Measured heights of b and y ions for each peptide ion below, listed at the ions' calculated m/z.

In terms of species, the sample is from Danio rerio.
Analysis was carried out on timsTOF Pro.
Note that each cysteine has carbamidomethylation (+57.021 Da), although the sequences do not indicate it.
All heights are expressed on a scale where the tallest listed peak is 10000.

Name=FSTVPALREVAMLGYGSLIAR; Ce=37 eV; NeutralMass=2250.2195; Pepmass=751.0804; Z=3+
MZ	relative abundance	ion
246.156	9893	y2
336.155	1578	b3
359.240	3999	y3
418.735	2421	y8²⁺
435.224	5581	b4
472.324	6001	y4
475.277	6841	y9²⁺
550.809	3474	b10²⁺
586.327	3579	b11²⁺
616.378	3474	y6
651.847	4526	b12²⁺
768.422	1053	y14²⁺
779.441	2842	y7
818.432	3684	b15²⁺
824.964	7051	y15²⁺
836.462	4526	y8
860.482	3579	y16²⁺
909.009	10000	y17²⁺
949.547	7476	y9
958.543	947	y18²⁺
1001.541	4421	b9
1009.067	4946	y19²⁺
1052.583	4316	y20²⁺
1080.587	1263	y10
1100.610	1158	b10
1171.647	2421	b11

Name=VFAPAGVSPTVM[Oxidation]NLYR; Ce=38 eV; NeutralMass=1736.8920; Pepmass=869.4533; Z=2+
MZ	relative abundance	ion
247.144	1095	b2
318.181	3286	b3
338.182	2715	y2
415.234	3000	b4
451.266	952	y3
486.271	4905	b5
543.293	2095	b6
565.309	1190	y4
642.361	10000	b7
712.345	3857	y5
729.393	7715	b8
811.413	2095	y6
826.446	1476	b9
912.461	2333	y7
1009.514	6382	y8
1026.562	1238	b11
1096.546	5332	y9
1173.597	428	b12
1195.614	524	y10
1252.635	1904	y11
1323.673	1571	y12
1420.725	1143	y13

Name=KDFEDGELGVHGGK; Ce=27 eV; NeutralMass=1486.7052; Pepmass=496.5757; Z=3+
MZ	relative abundance	ion
261.156	5679	y3
277.656	2778	y6²⁺
334.198	7285	y7²⁺
391.198	2222	b3
398.215	10000	y4
398.719	3333	y8²⁺
411.169	3704	b7²⁺
427.230	1914	y9²⁺
484.743	5615	y10²⁺
497.283	4197	y5
520.240	3147	b4
545.756	1852	b10²⁺
554.305	5493	y6
622.799	3765	y12²⁺
635.267	2407	b5
667.389	2839	y7
671.307	1420	b13²⁺
680.312	1914	y13²⁺
692.289	2222	b6
796.431	1605	y8
821.331	2346	b7
853.453	1543	y9
934.415	555	b8
968.480	741	y10
991.437	3025	b9
1090.505	1357	b10